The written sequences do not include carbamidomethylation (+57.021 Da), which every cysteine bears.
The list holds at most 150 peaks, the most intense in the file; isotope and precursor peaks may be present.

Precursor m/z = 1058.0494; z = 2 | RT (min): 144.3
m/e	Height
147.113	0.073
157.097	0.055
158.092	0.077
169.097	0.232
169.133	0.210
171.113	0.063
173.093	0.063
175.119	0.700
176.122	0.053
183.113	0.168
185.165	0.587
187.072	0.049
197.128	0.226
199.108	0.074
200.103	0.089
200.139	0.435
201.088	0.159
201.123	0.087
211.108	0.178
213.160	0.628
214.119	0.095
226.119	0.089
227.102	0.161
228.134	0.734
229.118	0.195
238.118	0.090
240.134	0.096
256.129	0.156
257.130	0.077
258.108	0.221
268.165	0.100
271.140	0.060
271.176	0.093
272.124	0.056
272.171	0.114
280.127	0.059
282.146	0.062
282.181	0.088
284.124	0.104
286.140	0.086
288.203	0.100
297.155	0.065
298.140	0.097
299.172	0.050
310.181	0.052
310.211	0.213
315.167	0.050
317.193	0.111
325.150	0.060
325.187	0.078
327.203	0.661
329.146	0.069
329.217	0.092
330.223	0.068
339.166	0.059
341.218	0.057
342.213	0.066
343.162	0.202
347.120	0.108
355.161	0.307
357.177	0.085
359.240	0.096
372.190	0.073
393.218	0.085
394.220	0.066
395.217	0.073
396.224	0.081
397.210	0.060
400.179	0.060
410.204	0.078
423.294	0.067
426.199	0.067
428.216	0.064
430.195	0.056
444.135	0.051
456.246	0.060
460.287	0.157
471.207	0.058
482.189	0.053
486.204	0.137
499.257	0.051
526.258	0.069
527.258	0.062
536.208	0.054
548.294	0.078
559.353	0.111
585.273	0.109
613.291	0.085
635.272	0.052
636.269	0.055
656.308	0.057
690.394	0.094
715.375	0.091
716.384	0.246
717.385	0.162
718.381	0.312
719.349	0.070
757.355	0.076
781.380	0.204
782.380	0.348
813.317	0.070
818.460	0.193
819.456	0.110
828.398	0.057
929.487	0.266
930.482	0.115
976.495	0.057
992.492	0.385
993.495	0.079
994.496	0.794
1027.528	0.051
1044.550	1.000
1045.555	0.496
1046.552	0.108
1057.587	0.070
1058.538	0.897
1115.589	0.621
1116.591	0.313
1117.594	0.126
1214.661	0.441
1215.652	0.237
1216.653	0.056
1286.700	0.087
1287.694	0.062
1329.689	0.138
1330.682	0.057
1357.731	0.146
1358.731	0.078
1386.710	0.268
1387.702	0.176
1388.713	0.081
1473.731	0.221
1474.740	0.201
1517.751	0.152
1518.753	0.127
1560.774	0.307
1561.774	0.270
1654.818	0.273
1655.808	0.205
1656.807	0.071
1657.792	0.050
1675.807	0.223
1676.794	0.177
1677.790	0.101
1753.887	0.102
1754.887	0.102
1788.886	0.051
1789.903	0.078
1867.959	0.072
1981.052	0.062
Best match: VLNLDSSGDVAPEQMVTALR
Probability correct: 0.99
Modifications: none | Formula: C89H151N25O32S | Error: +7.8 ppm | Matched intensity: 45% | Bonds covered: 17 of 19 | Neutral mass: 2114.084 Da | Stretches of unproven order: V1-L2, P12-E13
Peak annotations:
ion	m/z
y1-NH3	158.092
y1	175.119
y1 isotope	176.122
a2	185.165
b2	213.160
internal-VAP	268.165
y2-NH3	271.176
internal-GDV	272.124
internal-APE-H2O	280.127
internal-DVA	286.140
y2	288.203
internal-APE	298.140
b3-NH3	310.181
b3	327.203
internal-LNL	341.218
y3-NH3	342.213
internal-NLD	343.162
internal-DSSG	347.120
internal-PEQ	355.161
y3	359.240
internal-VAPE	397.210
internal-APEQ	426.199
internal-NLDS	430.195
internal-LNLD	456.246
y4	460.287
internal-PEQM	486.204
y5	559.353
internal-PEQMV	585.273
y6	690.394
y7	818.460
y8-H2O	929.487
y8-H2O isotope	930.482
y9-NH3	1027.528
y9	1044.550
y9 isotope	1045.555
y9 2nd isotope	1046.552
y10	1115.589
y10 isotope	1116.591
y10 2nd isotope	1117.594
y11	1214.661
y12	1329.689
y12 isotope	1330.682
y13	1386.710
y13 isotope	1387.702
y13 2nd isotope	1388.713
y14	1473.731
y14 isotope	1474.740
y15	1560.774
y15 isotope	1561.774
y16	1675.807
y17	1788.886
y17 isotope	1789.903

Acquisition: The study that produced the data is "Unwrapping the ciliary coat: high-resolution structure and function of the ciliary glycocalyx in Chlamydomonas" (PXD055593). Organism of origin: Chlamydomonas reinhardtii. The sample: strain: M32; genotype: wild type; material: isolated cilia. Peptides were generated by digestion with trypsin. Acquired on Q Exactive HF with HCD.